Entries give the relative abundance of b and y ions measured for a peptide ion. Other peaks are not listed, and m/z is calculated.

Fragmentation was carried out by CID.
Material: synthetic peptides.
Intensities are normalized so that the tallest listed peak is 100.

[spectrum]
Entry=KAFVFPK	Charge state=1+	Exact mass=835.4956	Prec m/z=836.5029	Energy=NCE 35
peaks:
244.166	3 (y(2))
347.208	12 (b(3))
391.234	24 (y(3))
446.276	29 (b(4))
490.302	3 (y(4))
593.345	100 (b(5))
637.371	14 (y(5))
690.397	7 (b(6))
708.408	14 (y(6))

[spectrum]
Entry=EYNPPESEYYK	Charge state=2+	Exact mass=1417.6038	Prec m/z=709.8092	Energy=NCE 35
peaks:
293.113	7 (b(2))
310.176	7 (y(2))
345.161	1 (y(5)++)
407.156	13 (b(3))
458.208	4 (y(7)++)
473.239	10 (y(3))
504.209	1 (b(4))
506.735	100 (y(8)++)
563.756	33 (y(9)++)
601.262	1 (b(5))
602.282	4 (y(4))
645.288	4 (y(10)++)
689.314	12 (y(5))
730.304	1 (b(6))
817.336	1 (b(7))
818.357	2 (y(6))
915.409	19 (y(7))
946.379	2 (b(8))
1012.462	86 (y(8))
1109.442	2 (b(9))
1126.505	15 (y(9))
1272.505	1 (b(10))
1289.568	1 (y(10))

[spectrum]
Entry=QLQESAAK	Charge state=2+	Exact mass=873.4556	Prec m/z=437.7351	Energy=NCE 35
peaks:
147.113	23 (y(1))
218.150	17 (y(2))
242.150	20 (b(2))
253.134	3 (y(5)++)
289.187	34 (y(3))
317.164	44 (y(6)++)
370.208	15 (b(3))
376.219	78 (y(4))
499.251	21 (b(4))
505.262	100 (y(5))
586.283	27 (b(5))
633.320	45 (y(6))
657.320	10 (b(6))
728.357	18 (b(7))
746.404	17 (y(7))

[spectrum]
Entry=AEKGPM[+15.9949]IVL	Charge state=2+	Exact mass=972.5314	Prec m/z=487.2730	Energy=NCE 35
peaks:
193.605	1 (b(4)++)
201.087	6 (b(2))
231.170	10 (y(2))
242.132	1 (b(5)++)
315.649	1 (b(6)++)
329.182	7 (b(3))
344.254	3 (y(3))
372.191	13 (b(7)++)
386.203	2 (b(4))
387.233	1 (y(7)++)
421.726	100 (b(8)++)
588.343	3 (y(5))
630.292	9 (b(6))
645.364	6 (y(6))
743.376	28 (b(7))
773.459	15 (y(7))
842.444	21 (b(8))
902.502	1 (y(8))

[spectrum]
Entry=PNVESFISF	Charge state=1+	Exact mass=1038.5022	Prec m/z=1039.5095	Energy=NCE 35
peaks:
311.171	10 (b(3))
366.202	1 (y(3))
440.214	52 (b(4))
527.246	21 (b(5))
600.303	1 (y(5))
674.314	32 (b(6))
729.345	1 (y(6))
787.398	93 (b(7))
828.414	4 (y(7))
874.430	100 (b(8))

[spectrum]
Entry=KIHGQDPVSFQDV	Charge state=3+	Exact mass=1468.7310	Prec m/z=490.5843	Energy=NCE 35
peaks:
190.126	1 (b(3)++)
218.637	1 (b(4)++)
233.113	14 (y(2))
242.186	1 (b(2))
282.666	1 (b(5)++)
340.180	3 (b(6)++)
361.172	2 (y(3))
379.245	1 (b(3))
436.267	1 (b(4))
438.240	11 (b(8)++)
481.756	22 (b(9)++)
508.240	1 (y(4))
555.291	9 (b(10)++)
564.325	2 (b(5))
595.272	3 (y(5))
619.320	84 (b(11)++)
671.325	1 (y(12)++)
676.833	100 (b(12)++)
679.352	2 (b(6))
776.405	1 (b(7))
791.393	1 (y(7))
875.473	1 (b(8))
906.420	1 (y(8))
962.505	1 (b(9))
1109.574	1 (b(10))

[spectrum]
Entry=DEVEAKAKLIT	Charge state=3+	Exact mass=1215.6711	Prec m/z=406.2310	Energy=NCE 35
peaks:
120.066	1 (y(1))
233.150	1 (y(2))
237.668	1 (y(4)++)
245.077	14 (b(2))
273.186	1 (y(5)++)
336.664	1 (b(6)++)
337.234	1 (y(6)++)
344.145	2 (b(3))
346.234	1 (y(3))
372.182	1 (b(7)++)
372.753	16 (y(7)++)
436.230	1 (b(8)++)
437.274	10 (y(8)++)
473.188	2 (b(4))
474.329	1 (y(4))
486.808	100 (y(9)++)
544.225	1 (b(5))
545.366	2 (y(5))
549.314	11 (b(10)++)
551.329	3 (y(10)++)
672.320	1 (b(6))
673.461	1 (y(6))
743.357	1 (b(7))
744.498	1 (y(7))
871.452	1 (b(8))
873.540	1 (y(8))
984.536	1 (b(9))

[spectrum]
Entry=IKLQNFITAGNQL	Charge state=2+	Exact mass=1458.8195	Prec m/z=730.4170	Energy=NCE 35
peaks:
242.186	14 (b(2))
260.160	8 (y(2))
355.270	3 (b(3))
374.203	6 (y(3))
429.266	1 (b(7)++)
431.225	19 (y(4))
483.329	9 (b(4))
502.262	30 (y(5))
515.308	1 (b(9)++)
543.819	3 (b(10)++)
597.372	12 (b(5))
600.840	13 (b(11)++)
603.310	100 (y(6))
664.870	90 (b(12)++)
673.875	5 (y(12)++)
716.394	33 (y(7))
744.440	22 (b(6))
857.524	97 (b(7))
863.462	12 (y(8))
958.572	36 (b(8))
977.505	14 (y(9))
1029.609	55 (b(9))
1086.631	10 (b(10))
1105.564	4 (y(10))
1200.674	21 (b(11))
1218.648	19 (y(11))
1328.732	1 (b(12))
1346.743	1 (y(12))

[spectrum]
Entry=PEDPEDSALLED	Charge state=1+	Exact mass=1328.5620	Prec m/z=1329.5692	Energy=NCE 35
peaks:
376.171	1 (y(3))
439.182	1 (b(4))
489.255	1 (y(4))
560.293	1 (y(5))
568.225	21 (b(5))
647.325	2 (y(6))
683.252	74 (b(6))
762.352	1 (y(7))
770.284	16 (b(7))
841.321	63 (b(8))
891.394	1 (y(8))
954.405	82 (b(9))
988.447	52 (y(9))
1067.489	86 (b(10))
1103.474	6 (y(10))
1196.532	100 (b(11))
1232.516	1 (y(11))

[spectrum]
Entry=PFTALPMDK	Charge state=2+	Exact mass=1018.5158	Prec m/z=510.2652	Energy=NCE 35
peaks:
147.113	1 (y(1))
245.128	24 (b(2))
262.140	2 (y(2))
302.162	1 (y(5)++)
337.681	1 (y(6)++)
346.176	10 (b(3))
388.205	1 (y(7)++)
393.180	1 (y(3))
417.213	45 (b(4))
461.739	1 (y(8)++)
490.233	32 (y(4))
530.297	12 (b(5))
603.317	13 (y(5))
627.350	1 (b(6))
674.354	17 (y(6))
758.391	2 (b(7))
775.402	100 (y(7))
873.417	6 (b(8))
922.470	10 (y(8))

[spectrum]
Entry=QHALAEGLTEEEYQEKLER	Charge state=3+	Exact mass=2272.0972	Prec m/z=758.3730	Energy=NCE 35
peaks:
261.145	1 (b(5)++)
266.125	1 (b(2))
273.174	1 (y(4)++)
304.162	2 (y(2))
337.162	1 (b(3))
354.177	1 (b(7)++)
401.725	1 (y(6)++)
417.246	5 (y(3))
450.246	1 (b(4))
461.243	1 (b(9)++)
483.256	9 (y(7)++)
521.283	1 (b(5))
525.764	1 (b(10)++)
545.341	7 (y(4))
547.777	8 (y(8)++)
590.286	1 (b(11)++)
612.299	5 (y(9)++)
650.326	1 (b(6))
654.807	1 (b(12)++)
674.383	5 (y(5))
676.820	4 (y(10)++)
727.344	14 (y(11)++)
736.339	2 (b(13)++)
783.886	3 (y(12)++)
800.368	1 (b(14)++)
802.442	6 (y(6))
812.397	54 (y(13)++)
820.431	1 (b(8))
876.918	42 (y(14)++)
912.437	100 (y(15)++)
921.479	1 (b(9))
928.937	1 (b(16)++)
965.505	5 (y(7))
985.479	1 (b(17)++)
1050.000	1 (b(18)++)
1050.521	1 (b(10))
1073.027	1 (y(18)++)
1094.548	3 (y(8))
1179.564	1 (b(11))
1223.590	2 (y(9))
1308.607	1 (b(12))
1352.633	1 (y(10))
1453.681	1 (y(11))
1623.786	1 (y(13))

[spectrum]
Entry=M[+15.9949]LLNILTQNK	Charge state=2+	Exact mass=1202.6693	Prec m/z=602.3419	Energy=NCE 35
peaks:
261.127	44 (b(2))
261.156	44 (y(2))
374.211	58 (b(3))
389.214	17 (y(3))
472.282	5 (y(8)++)
488.254	28 (b(4))
490.262	83 (y(4))
528.824	1 (y(9)++)
714.422	45 (b(6))
716.430	27 (y(6))
815.470	13 (b(7))
830.473	100 (y(7))
943.528	72 (b(8))
943.557	72 (y(8))
1056.641	5 (y(9))
1057.571	8 (b(9))

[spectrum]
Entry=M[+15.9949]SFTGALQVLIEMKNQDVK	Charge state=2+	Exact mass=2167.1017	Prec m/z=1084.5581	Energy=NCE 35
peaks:
361.208	6 (y(3))
382.143	8 (b(3))
483.191	19 (b(4))
489.267	3 (y(4))
540.212	9 (b(5))
603.310	42 (y(5))
609.332	9 (y(10)++)
611.249	3 (b(6))
724.333	20 (b(7))
731.405	26 (y(6))
779.437	11 (y(13)++)
783.407	7 (b(14)++)
840.428	28 (b(15)++)
843.466	28 (y(15)++)
852.392	28 (b(8))
862.445	80 (y(7))
904.458	13 (b(16)++)
951.460	48 (b(9))
961.971	43 (b(17)++)
967.524	45 (y(17)++)
991.488	75 (y(8))
1011.505	64 (b(18)++)
1064.544	31 (b(10))
1104.572	52 (y(9))
1177.629	27 (b(11))
1217.656	100 (y(10))
1306.671	26 (b(12))
1316.724	64 (y(11))
1437.712	10 (b(13))
1444.783	48 (y(12))
1557.867	36 (y(13))
1565.807	15 (b(14))
1628.904	11 (y(14))
1679.849	14 (b(15))
1685.925	12 (y(15))
1786.973	5 (y(16))
1807.908	15 (b(16))
1922.935	50 (b(17))

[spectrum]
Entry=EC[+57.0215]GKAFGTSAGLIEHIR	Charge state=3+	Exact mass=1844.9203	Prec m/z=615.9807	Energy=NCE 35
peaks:
175.119	3 (y(1))
213.135	6 (y(3)++)
238.102	3 (b(4)++)
277.656	7 (y(4)++)
288.203	15 (y(2))
290.081	3 (b(2))
334.198	16 (y(5)++)
347.102	2 (b(3))
347.155	2 (b(6)++)
390.740	11 (y(6)++)
419.251	29 (y(7)++)
425.262	35 (y(3))
426.189	12 (b(8)++)
454.769	20 (y(8)++)
469.705	17 (b(9)++)
498.285	18 (y(9)++)
505.224	5 (b(10)++)
533.735	18 (b(11)++)
546.234	15 (b(5))
548.809	14 (y(10)++)
554.305	100 (y(4))
577.320	45 (y(11)++)
590.277	43 (b(12)++)
646.819	4 (b(13)++)
650.854	18 (y(12)++)
667.389	75 (y(5))
686.373	41 (y(13)++)
693.302	13 (b(6))
711.340	15 (b(14)++)
750.324	15 (b(7))
750.420	15 (y(14)++)
778.931	64 (y(15)++)
779.870	20 (b(15)++)
780.473	39 (y(6))
836.412	23 (b(16)++)
837.494	70 (y(7))
858.946	15 (y(16)++)
908.531	11 (y(8))
938.404	3 (b(9))
995.563	4 (y(9))
1009.441	5 (b(10))
1066.462	8 (b(11))
1179.546	5 (b(12))
1292.630	1 (b(13))